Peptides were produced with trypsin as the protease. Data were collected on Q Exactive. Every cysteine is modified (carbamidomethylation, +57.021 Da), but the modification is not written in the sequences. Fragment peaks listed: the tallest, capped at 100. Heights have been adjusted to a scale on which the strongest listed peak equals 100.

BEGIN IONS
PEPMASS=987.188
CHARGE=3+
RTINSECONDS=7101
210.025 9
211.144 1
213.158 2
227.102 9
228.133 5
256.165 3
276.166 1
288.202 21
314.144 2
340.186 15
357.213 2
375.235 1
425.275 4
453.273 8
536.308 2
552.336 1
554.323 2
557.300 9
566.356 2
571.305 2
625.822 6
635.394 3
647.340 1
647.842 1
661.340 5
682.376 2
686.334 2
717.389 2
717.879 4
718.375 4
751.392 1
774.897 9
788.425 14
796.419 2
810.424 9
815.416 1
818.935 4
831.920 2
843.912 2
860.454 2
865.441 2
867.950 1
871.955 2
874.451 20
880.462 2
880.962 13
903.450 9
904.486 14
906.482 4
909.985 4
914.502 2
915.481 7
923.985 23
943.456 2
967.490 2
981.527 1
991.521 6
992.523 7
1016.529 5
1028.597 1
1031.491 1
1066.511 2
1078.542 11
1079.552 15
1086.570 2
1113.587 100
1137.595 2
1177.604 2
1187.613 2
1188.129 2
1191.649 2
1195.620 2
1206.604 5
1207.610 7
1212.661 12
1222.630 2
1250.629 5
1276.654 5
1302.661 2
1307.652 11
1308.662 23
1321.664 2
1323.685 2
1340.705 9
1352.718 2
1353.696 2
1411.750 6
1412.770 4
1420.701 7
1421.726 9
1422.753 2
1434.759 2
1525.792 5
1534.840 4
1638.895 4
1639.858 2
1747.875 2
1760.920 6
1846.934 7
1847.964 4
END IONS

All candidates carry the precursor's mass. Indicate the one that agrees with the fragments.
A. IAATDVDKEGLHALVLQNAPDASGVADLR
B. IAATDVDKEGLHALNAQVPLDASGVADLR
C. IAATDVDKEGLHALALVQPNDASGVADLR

Candidate B. Per candidate, the matched b and y ions number 23 for A, 32 for B and 23 for C.

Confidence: very high
Fragment assignments: 288.202 = y2, 717.389 = y7, 788.425 = y8, 903.450 = y9, 1016.529 = y10, 1212.661 = y12, 1340.705 = y13, 1411.750 = y14, 1525.792 = y15, 1638.895 = y16, 1137.595 = y22^2, 1352.718 = y26^2, 256.165 = b3, 357.213 = b4, 571.305 = b6, 686.334 = b7, 943.456 = b9, 1113.587 = b11, 557.300 = b11^2, 1250.629 = b12, 625.822 = b12^2, 1321.664 = b13, 661.340 = b13^2, 1434.759 = b14, 717.879 = b14^2, 774.897 = b15^2, 810.424 = b16^2, 1747.875 = b17, 874.451 = b17^2, 1846.934 = b18, 923.985 = b18^2, 1086.570 = b21^2, 1195.620 = y12-NH3, 1323.685 = y13-NH3, 796.419 = b8-H2O, 865.441 = b17-H2O^2, 915.481 = b18-NH3^2, 981.527 = p-NH3^3, 211.144 = internal PL, 228.133 = internal LN, 314.144 = internal NAQ, 718.375 = b14^2+i
Probably mixed in: IVPELITQSSPGDLFVTR [z=2] - 213.158 = b2, 276.166 = y2, 375.235 = y3, 552.336 = b5, 904.486 = y8, 991.521 = y9, 1206.604 = y11, 1307.652 = y12